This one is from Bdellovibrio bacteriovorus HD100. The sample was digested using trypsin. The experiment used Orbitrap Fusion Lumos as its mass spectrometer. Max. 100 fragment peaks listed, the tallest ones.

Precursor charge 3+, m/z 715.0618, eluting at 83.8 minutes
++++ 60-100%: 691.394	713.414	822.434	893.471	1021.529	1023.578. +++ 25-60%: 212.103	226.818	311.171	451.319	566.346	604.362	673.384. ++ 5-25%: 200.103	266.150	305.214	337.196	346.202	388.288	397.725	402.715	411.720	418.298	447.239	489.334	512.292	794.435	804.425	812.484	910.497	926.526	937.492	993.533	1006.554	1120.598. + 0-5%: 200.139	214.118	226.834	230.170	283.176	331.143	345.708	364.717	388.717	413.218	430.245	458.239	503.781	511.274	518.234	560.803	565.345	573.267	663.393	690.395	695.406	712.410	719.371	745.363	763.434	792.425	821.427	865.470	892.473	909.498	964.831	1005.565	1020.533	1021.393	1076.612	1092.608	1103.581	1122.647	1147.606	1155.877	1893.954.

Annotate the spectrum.
451.319 y1; 566.346 y2; 713.414 y3; 812.484 y4; 926.526 y5; 1023.578 y6; 512.292 y6^2; 1122.647 y7; 418.298 b1; 489.334 b2; 604.362 b3; 691.394 b4; 822.434 b5; 893.471 b6; 1021.529 b7; 1120.598 b8; 695.406 y3-H2O; 909.498 y5-NH3; 1005.565 y6-H2O; 1006.554 y6-NH3; 503.781 y6-NH3^2; 673.384 b4-H2O; 804.425 b5-H2O; 1103.581 b8-NH3; 794.435 a5; 865.470 a6; 993.533 a7; 1092.608 a8; 200.103 int. AQ; 212.103 int. PN; 214.118 int. NV; 311.171 int. VPN; 331.143 int. MAQ; 458.239 int. PNVF; 573.267 int. PNVFD; 305.214 intact tag

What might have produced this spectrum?
(tmtpro)-LADSMAQVPNVFDK(tmtpro)
Confidence: 99%

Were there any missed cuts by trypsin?
Missed sites: 0.